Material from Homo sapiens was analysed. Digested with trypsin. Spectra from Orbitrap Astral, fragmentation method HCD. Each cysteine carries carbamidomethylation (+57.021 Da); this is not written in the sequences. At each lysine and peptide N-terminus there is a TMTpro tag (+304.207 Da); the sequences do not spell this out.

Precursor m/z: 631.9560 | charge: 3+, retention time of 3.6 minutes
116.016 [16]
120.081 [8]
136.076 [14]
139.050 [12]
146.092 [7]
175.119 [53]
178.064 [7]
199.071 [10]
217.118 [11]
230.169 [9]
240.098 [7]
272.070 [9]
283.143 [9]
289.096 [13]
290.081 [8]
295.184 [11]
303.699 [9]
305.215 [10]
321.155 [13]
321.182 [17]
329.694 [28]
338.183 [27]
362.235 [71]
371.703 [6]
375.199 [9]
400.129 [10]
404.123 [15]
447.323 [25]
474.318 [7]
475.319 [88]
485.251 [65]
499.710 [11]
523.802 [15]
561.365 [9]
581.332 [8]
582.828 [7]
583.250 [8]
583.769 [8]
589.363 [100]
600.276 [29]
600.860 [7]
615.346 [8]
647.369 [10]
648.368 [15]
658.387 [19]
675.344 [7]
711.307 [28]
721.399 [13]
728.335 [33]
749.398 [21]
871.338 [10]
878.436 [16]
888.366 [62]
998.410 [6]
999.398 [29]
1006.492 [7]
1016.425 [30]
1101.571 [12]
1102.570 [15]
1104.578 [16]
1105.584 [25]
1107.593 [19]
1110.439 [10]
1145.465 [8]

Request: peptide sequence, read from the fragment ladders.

The neutral mass calculated from the precursor m/z 631.9560 and charge 3+ is 1892.846 Da.

Starting from water plus a proton (19.018), the y series reads from the C-terminus:
y1 175.119: +156.101 = R
y2 338.183: +163.064 = Y
y3 485.251: +147.068 = F
y4 600.276: +115.025 = D
y5 728.335: +128.059 = Q
y6 888.366: +160.031 = C(+57.02)
y7 1016.425: +128.059 = Q
y8 1145.465: +129.040 = E
Subtracting the last y ion from MH+: 748.39 = an unresolved gap

The b-ion series, read from the N-terminus, with a start of 1.007 (one proton):
b1 362.235: +361.228 = G with the terminal +304.21
b2 475.319: +113.084 = L/I
b3 589.363: +114.044 = N
b4 749.398: +160.035 = C(+57.02)
b5 878.436: +129.038 = E
b6 1006.492: +128.056 = Q

The match is the peptide GLNCEQCQDFYR. Its calculated mass is 1892.847 Da. The masses do not tell L from I, so that choice is not read from the ladders.

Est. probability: 99%
Identified fragments:
120.081 → imm. F
136.076 → imm. Y
175.119 → y_1
272.070 → internal CE-H2O
289.096 → internal QC
290.081 → internal CE
305.215 → whole tag
321.155 → y_2-NH3
338.183 → y_2
362.235 → b_1
404.123 → internal NCE
447.323 → a_2
475.319 → b_2
485.251 → y_3
499.710 → y_7-H2O++
561.365 → a_3
583.250 → y_4-NH3
589.363 → b_3
600.276 → y_4
711.307 → y_5-NH3
721.399 → a_4
728.335 → y_5
749.398 → b_4
871.338 → y_6-NH3
878.436 → b_5
888.366 → y_6
998.410 → y_7-H2O
999.398 → y_7-NH3
1006.492 → b_6
1016.425 → y_7
1145.465 → y_8